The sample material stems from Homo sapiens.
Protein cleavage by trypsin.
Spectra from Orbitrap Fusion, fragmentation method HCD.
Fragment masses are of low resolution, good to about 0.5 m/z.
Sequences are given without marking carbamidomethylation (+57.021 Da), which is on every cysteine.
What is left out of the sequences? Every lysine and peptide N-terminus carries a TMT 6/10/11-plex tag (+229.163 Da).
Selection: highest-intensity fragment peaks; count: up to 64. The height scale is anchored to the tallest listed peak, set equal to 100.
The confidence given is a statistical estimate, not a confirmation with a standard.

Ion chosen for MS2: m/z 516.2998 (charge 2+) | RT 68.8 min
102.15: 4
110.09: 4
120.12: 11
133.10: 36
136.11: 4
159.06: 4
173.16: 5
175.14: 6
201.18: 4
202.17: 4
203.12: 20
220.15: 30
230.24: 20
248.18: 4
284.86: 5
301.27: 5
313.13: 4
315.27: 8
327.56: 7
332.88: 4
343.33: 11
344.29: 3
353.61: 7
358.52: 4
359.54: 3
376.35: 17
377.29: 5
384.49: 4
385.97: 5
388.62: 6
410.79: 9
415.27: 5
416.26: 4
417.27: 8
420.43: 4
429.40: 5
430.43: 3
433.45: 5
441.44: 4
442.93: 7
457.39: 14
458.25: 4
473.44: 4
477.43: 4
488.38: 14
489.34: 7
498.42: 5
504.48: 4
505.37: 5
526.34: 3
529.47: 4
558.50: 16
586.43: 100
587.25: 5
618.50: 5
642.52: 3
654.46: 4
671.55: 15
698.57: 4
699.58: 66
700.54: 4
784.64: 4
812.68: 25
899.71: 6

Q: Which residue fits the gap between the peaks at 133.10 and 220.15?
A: Gap 87.05: serine (S), residue mass 87.03.

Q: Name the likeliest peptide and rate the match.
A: INEILSN
ID confidence: 99%

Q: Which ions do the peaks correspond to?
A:
- 586.43: b3
- 699.58: b4
- 133.10: y1
- 220.15: y2
- 812.68: b5
- 203.12: y2-NH3
- 558.50: a3
- 671.55: a4
- 457.39: b2
- 343.33: b1
- 315.27: a1 or y3-H2O
- 899.71: b6
- 587.25: b3 M+1
- 784.64: a5
- 458.25: b2 M+1
- 700.54: b4 M+1

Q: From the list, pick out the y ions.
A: y1 and y2.

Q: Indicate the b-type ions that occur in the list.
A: b1, b2, b3, b4, b5 and b6.